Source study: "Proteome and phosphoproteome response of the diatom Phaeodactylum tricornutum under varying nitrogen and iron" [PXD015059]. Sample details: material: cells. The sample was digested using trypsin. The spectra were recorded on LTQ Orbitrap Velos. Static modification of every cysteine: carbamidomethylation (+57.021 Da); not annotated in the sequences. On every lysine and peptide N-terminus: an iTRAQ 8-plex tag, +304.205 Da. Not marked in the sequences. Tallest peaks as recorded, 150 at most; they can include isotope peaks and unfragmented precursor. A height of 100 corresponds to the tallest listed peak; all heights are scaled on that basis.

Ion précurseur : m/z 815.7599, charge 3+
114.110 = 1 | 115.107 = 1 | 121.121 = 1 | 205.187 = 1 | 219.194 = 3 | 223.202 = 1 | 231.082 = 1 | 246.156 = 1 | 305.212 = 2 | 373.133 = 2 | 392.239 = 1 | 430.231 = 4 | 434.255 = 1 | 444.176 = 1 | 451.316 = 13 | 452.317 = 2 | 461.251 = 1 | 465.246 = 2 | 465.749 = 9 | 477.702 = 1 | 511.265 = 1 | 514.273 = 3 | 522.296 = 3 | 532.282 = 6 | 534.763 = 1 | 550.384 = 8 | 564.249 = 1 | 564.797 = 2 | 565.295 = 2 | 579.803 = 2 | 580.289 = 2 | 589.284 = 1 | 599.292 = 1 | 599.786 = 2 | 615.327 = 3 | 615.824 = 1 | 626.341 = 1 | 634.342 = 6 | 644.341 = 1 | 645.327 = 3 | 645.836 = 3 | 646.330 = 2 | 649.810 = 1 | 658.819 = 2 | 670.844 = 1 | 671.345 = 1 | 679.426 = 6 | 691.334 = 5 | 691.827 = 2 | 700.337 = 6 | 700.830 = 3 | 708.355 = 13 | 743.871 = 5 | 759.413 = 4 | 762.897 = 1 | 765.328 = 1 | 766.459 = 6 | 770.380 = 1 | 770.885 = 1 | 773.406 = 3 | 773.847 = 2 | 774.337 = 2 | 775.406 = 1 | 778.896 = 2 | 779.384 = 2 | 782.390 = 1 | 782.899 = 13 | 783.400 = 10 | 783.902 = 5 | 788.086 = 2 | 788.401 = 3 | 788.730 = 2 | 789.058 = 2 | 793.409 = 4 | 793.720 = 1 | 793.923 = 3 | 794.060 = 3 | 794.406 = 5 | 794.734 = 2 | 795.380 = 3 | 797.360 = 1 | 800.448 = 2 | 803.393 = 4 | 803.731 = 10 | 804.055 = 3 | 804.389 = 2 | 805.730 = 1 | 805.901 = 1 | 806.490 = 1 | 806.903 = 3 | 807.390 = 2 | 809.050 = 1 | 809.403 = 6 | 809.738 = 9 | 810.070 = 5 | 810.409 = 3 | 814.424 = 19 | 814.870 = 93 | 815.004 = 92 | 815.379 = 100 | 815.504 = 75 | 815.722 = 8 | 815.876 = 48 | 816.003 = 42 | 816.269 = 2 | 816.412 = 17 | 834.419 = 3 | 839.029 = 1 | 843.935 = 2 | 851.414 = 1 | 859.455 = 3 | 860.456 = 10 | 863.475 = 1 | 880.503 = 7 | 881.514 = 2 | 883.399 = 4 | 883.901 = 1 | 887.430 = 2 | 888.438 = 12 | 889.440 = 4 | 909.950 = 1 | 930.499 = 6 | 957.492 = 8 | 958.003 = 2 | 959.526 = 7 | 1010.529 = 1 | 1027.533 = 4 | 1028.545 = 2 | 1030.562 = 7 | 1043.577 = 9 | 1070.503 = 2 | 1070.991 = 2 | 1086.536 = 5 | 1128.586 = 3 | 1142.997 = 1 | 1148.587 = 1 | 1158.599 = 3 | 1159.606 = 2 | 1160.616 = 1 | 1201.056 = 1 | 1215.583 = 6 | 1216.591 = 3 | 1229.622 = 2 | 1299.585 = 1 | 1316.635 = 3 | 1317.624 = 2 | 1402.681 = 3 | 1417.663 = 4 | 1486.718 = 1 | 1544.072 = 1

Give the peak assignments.
- 114.110: tag reporter
- 115.107: tag reporter
- 121.121: tag reporter
- 246.156: y2
- 305.212: intact tag
- 373.133: int(DQE)
- 461.251: y4
- 514.273: y5-H2O
- 532.282: y5
- 634.342: b4
- 644.341: y12 2+
- 759.413: y7
- 793.923: y15 2+
- 859.455: b6
- 860.456: y8
- 930.499: b7
- 959.526: y9
- 1030.562: y10
- 1043.577: b8
- 1158.599: b9
- 1159.606: b9 13C
- 1160.616: b9 13C2
- 1402.681: y13
- 1486.718: b12

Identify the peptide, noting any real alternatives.
GGNTPQAIDQEAVTNIAQSAR
Chance of being right: 0.99

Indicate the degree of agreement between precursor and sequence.
Calculation gives m/z 815.7594, hence an error of +0.7 ppm.

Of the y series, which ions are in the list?
y2, y4, y5, y7, y8, y9, y10, y12, y13 and y15.

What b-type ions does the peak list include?
b4, b6, b7, b8, b9 and b12.

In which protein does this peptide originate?
Nucleoside-diphosphate-sugar epimerases-like protein (PHATRDRAFT_49437, B7GAK9), residues 143 to 163.